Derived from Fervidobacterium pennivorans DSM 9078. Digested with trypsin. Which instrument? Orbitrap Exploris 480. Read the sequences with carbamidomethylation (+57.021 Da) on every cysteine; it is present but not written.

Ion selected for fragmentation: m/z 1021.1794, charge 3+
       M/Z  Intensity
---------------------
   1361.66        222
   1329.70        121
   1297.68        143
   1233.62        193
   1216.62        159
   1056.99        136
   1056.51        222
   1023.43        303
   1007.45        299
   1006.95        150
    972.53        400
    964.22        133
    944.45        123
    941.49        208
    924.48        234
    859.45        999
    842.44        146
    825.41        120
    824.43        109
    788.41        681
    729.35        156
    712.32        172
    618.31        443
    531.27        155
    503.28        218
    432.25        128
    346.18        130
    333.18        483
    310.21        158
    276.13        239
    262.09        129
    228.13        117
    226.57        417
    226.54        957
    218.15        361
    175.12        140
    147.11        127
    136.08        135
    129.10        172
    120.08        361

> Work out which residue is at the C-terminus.
K = lysine.

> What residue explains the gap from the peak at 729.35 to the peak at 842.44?
The residue mass of leucine or isoleucine (L/I) is 113.08, which matches the gap of 113.09.

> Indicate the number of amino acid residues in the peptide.
The peptide has 30 residues.

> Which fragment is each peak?
859.45	y9
788.41	y8
333.18	y3
618.31	y6
972.53	y10
218.15	y2
120.08	immonium F
276.13	internal-FQ
924.48	b9-NH3
1361.66	y14
503.28	y5
1233.62	y12
129.10	y1-H2O
712.32	b7-NH3
1216.62	b11
729.35	b7
842.44	b8
1297.68	y14-CH4SO
262.09	internal-NM[Oxidation]
432.25	y4
147.11	y1
825.41	b8-NH3
228.13	b2
824.43	b8-H2O

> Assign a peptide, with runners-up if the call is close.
{"INTTGNQLVFQIGANEGANM[Oxidation]IAGIDAVDAK": "99%"}